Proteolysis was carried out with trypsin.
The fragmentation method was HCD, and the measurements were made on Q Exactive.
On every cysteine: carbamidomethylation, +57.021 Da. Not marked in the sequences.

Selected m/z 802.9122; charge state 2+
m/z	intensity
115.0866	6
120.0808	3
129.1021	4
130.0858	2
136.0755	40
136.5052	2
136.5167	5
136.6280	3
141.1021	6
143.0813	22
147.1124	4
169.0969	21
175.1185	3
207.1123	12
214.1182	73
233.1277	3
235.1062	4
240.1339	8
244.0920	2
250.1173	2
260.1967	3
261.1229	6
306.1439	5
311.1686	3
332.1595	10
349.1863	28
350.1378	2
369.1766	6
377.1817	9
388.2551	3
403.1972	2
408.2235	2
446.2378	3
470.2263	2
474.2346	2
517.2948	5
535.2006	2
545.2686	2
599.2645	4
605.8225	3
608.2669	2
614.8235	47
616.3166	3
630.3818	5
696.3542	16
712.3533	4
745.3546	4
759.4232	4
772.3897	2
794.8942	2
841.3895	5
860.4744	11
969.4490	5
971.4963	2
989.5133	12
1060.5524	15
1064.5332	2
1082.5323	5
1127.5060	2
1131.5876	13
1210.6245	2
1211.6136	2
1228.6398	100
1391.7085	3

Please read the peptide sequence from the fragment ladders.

With a charge of 2+, the precursor at m/z 802.9122 amounts to 1603.810 Da as a neutral molecule.

Reading from the C-terminal end, the y series starts at water plus a proton (19.018):
y1 147.1124: +128.0946 = K
y2 260.1967: +113.0843 = L/I
y3 388.2551: +128.0584 = Q
y4 517.2948: +129.0397 = E
y5 630.3818: +113.0870 = L/I
y6 759.4232: +129.0414 = E
y7 860.4744: +101.0512 = T
y8 989.5133: +129.0389 = E
y9 1060.5524: +71.0391 = A
y10 1131.5876: +71.0352 = A
y11 1228.6398: +97.0522 = P
y12 1391.7085: +163.0687 = Y
Step from the final y ion to the whole peptide (MH+): 213.11 = a gap consistent with G + R, or N + V

b ladder from the N-terminus, baseline proton = 1.007:
b2 143.0813: +142.0740 = possibly A + A
b3 214.1182: +71.0369 = A
b4 377.1817: +163.0635 = Y
b5 474.2346: +97.0529 = P
b6 545.2686: +71.0340 = A
b8 745.3546: +200.0860 = a gap consistent with A + E

Result: <142.0740>AYPAAETELEQLK, incomplete where a mass is shown. L stands for leucine or isoleucine, which have the same mass.

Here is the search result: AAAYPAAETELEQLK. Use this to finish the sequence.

142.0740 = AA (calculated 142.074)
Whole peptide: calculated 1603.809 Da, measured 1603.810.

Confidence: firm
Ions assigned:
mz,ion
147.11,y1
260.20,y2
388.26,y3
517.29,y4
630.38,y5
759.42,y6
860.47,y7
989.51,y8
1060.55,y9
1131.59,y10
1228.64,y11
614.82,y11(2+)
1391.71,y12
696.35,y12(2+)
143.08,b2
214.12,b3
377.18,b4
474.23,b5
545.27,b6
745.35,b8
129.10,y1-H2O
130.09,y1-NH3
971.50,y8-H2O
1210.62,y11-H2O
1211.61,y11-NH3
605.82,y11-H2O(2+)
115.09,a2
349.19,a4
446.24,a5
141.10,internal-PA-CO
169.10,internal-PA
207.11,internal-AY-CO
233.13,internal-YP-CO
235.11,internal-AY
240.13,internal-PAA
261.12,internal-YP
306.14,internal-AAY
332.16,internal-AYP
369.18,internal-PAAE
403.20,internal-AAYP
470.23,internal-PAAET
599.26,internal-PAAETE
136.08,imm(Y)